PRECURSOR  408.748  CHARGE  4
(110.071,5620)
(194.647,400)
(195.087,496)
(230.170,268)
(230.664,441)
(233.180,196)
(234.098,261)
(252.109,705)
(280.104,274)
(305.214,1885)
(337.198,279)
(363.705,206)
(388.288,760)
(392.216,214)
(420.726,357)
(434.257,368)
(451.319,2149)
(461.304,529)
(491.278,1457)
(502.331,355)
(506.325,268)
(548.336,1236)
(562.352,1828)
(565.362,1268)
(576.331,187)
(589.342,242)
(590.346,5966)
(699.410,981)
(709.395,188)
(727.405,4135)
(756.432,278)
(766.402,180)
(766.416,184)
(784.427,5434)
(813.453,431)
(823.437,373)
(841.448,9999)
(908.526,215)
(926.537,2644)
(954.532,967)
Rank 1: (+304.21)-EGVHGGLINK(+304.21)
How sure: 99%
Modifications: a TMTpro tag on the N-terminus and a TMTpro tag on K10
Chemical formula: C60[13C]14H124N16[15N]4O20
Explained intensity: 90%
Backbone bonds with an ion: 9 of 9
From protein: Profilin-1 (Pfn1, P62963)
Location: 117-126
Order not shown by the fragments: none
Fragment ions:
m/z 841.45: b6
m/z 590.35: b3
m/z 110.07: imm H
m/z 784.43: b5
m/z 727.41: b4
m/z 926.54: a7
m/z 451.32: y1
m/z 305.21: intact tag
m/z 562.35: a3
m/z 491.28: b2
m/z 565.36: y2
m/z 548.34: y2-NH3
m/z 699.41: a4
m/z 954.53: b7
m/z 252.11: int HGG
m/z 195.09: int HG
m/z 813.45: a6
m/z 823.44: b6-H2O
m/z 434.26: b1
m/z 756.43: a5
m/z 709.40: b4-H2O
m/z 766.42: b5-H2O

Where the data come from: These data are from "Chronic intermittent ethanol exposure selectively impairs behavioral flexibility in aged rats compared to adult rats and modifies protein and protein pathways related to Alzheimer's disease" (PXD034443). Sample: Rattus norvegicus. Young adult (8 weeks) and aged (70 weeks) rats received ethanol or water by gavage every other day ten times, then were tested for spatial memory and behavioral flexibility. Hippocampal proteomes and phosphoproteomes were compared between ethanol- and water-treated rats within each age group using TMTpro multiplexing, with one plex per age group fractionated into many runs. The protein sample was treated with trypsin for digestion. The mass spectrometer was Q Exactive HF.